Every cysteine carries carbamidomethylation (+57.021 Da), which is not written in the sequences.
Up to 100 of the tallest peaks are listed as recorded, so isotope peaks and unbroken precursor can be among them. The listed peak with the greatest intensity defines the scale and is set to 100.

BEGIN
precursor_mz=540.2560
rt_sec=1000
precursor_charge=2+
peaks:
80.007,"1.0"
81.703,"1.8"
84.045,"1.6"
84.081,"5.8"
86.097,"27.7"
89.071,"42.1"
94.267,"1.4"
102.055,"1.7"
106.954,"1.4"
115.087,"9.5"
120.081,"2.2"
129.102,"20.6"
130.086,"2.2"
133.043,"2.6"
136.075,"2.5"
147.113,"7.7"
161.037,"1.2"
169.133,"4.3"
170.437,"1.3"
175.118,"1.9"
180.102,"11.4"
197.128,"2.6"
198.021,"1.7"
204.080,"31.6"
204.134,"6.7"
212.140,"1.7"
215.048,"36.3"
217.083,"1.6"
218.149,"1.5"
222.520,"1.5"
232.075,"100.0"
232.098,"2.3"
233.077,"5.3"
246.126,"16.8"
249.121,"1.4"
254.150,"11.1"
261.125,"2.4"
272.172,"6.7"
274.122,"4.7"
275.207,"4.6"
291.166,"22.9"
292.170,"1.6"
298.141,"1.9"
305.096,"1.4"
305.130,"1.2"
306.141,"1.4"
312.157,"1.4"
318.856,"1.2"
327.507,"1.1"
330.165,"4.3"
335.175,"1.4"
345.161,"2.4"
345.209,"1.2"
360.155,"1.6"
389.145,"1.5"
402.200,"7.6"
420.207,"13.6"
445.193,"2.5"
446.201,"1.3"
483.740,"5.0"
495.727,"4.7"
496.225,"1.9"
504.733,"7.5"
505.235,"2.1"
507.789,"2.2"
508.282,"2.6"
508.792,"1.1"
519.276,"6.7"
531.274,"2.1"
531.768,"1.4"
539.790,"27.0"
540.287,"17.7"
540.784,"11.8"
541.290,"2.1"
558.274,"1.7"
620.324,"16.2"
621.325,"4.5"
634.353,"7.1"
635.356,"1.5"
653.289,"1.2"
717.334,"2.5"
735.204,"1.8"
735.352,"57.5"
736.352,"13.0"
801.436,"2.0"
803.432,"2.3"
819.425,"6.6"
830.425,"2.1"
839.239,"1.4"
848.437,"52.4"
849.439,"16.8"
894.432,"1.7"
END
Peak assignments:
  84.045 imm E-H2O
  84.081 imm K-NH3
  86.097 imm L/I
  102.055 imm E
  129.102 y(1)-H2O+
  130.086 y(1)-NH3+
  133.043 imm C(cam)
  147.113 y(1)+
  204.080 a(2)+
  204.134 y(2)+
  217.083 int(DT)
  232.075 b(2)+
  233.077 b(2)+ isotope
  246.126 int(CI-CO)
  274.122 int(CI)
  291.166 y(3)+
  292.170 y(3)+ isotope
  312.157 int(IDT-H2O)
  330.165 int(IDT)
  345.161 b(3)+
  389.145 int(CID)
  402.200 y(4)-H2O+
  420.207 y(4)+
  445.193 int(DTVE)
  495.727 y(9)-H2O++
  496.225 y(9)-H2O++ isotope
  504.733 y(9)++
  505.235 y(9)++ isotope
  519.276 y(5)+
  620.324 y(6)+
  621.325 y(6)+ isotope
  717.334 y(7)-H2O+
  735.352 y(7)+
  736.352 y(7)+ isotope
  830.425 y(8)-H2O+
  848.437 y(8)+
  849.439 y(8)+ isotope
ID: ACIDTVESGK
Certainty: confident
Precursor mass error: +0.9 ppm | Backbone bonds with an ion: 9 of 9 | Protein match: Isocitrate dehydrogenase [NADP] (PSYICH_LOCUS5210, A0A9P0CM69) | Species: Psylliodes chrysocephalus | Order taken from the database: none

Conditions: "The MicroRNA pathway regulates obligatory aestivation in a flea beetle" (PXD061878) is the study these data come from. The sample originates from Psylliodes chrysocephalus. The sample: material: whole body, adult females (pool of 4). Enzymatic digestion was performed using trypsin. Which instrument and fragmentation? Q Exactive and HCD.